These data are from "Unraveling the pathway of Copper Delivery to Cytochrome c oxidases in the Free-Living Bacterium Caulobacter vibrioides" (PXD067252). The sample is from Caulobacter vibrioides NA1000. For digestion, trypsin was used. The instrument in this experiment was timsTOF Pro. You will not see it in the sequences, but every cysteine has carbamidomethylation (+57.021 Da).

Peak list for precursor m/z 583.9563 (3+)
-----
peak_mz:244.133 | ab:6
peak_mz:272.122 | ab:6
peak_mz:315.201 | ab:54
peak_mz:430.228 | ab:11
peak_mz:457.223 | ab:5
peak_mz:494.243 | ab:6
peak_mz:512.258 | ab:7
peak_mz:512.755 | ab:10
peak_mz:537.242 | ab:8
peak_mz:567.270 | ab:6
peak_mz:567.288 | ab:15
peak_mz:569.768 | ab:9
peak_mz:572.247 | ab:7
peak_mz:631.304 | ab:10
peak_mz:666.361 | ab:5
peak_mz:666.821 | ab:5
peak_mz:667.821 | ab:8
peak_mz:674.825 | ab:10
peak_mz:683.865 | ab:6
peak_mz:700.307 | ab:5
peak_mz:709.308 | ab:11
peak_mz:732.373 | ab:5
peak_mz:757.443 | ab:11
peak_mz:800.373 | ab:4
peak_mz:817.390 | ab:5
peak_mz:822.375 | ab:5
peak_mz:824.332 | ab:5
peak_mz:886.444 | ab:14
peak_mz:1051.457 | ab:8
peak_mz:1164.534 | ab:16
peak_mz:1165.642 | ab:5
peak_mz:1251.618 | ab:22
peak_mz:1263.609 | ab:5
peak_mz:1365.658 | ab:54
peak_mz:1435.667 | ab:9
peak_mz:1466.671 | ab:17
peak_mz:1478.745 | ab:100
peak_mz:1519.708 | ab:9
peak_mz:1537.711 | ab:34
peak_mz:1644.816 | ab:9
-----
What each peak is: y3 at 315.20, y4 at 430.23, y5 at 567.29, y6 at 666.36, y8 at 886.44, y9 2+ at 512.26, y10 2+ at 569.77, y11 at 1251.62, y12 at 1365.66, y13 at 1478.75, b3 at 272.12, b13 at 1435.67, y12-NH3 2+ at 674.83, a3 at 244.13, int. HGYV at 457.22
Peptide call: DGVLNIDHGYVHDPAK
Confidence in the match: almost certain
Modified residues: none
Formula: C77H116N22O25
Cleavages seen: 10 of 15
Protein match: D,D-heptose 1,7-bisphosphate phosphatase (CCNA_03731, A0A0H3CCB7)
Location: 18-33
Protein's organism: Caulobacter vibrioides
Measured neutral mass: 1748.847 Da
Residues whose order the peaks leave open: D1-V3, G9-Y10, P14-K16